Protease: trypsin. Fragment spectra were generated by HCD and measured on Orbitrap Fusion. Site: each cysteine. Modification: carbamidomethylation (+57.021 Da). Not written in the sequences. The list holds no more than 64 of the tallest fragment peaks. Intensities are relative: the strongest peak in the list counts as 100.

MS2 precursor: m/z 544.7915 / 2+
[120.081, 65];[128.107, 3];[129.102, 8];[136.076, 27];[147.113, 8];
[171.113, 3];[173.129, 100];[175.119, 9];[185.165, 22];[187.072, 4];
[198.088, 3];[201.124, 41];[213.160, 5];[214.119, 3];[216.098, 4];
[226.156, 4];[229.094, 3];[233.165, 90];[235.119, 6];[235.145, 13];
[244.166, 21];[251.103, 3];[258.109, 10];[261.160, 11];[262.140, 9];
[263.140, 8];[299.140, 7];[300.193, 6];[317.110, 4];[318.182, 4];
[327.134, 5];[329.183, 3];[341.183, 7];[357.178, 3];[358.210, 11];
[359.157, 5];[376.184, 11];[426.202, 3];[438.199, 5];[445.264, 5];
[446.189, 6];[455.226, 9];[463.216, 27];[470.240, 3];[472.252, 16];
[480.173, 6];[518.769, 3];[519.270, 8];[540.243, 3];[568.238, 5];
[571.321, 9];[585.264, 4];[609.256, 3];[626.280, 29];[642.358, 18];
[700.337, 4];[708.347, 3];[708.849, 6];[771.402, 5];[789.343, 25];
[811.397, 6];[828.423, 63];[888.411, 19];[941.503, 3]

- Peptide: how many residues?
  Number of residues: 10.

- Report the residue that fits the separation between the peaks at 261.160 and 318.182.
  Observed difference: 57.022. Matching residue: glycine (G). Residue mass: 57.021.

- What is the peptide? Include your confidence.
  FIGEAVNNPK 0.99

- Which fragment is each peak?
  - a2, 233.165
- imm F, 120.081
- y8, 828.423
- y2, 244.166
- y6, 642.358
- y4, 472.252
- y3, 358.210
- b2, 261.160
- GEA internal, 258.109
- y4-NH3, 455.226
- y5, 571.321
- y1, 147.113
- y1-H2O, 129.102
- y3-NH3, 341.183
- y8-NH3, 811.397
- y7, 771.402
- GE internal, 187.072
- y2-H2O, 226.156
- b3, 318.182
- GEAV internal, 357.178
- IG internal, 171.113
- y9, 941.503
- NN internal, 229.094
- VN internal, 214.119
Probably co-isolated: SIVYYSNDK/2 at m/z 544.77, with b2 201.124, y2 262.140, b3 300.193, y3 376.184, y4 463.216, y5 626.280, y6 789.343, y7 888.411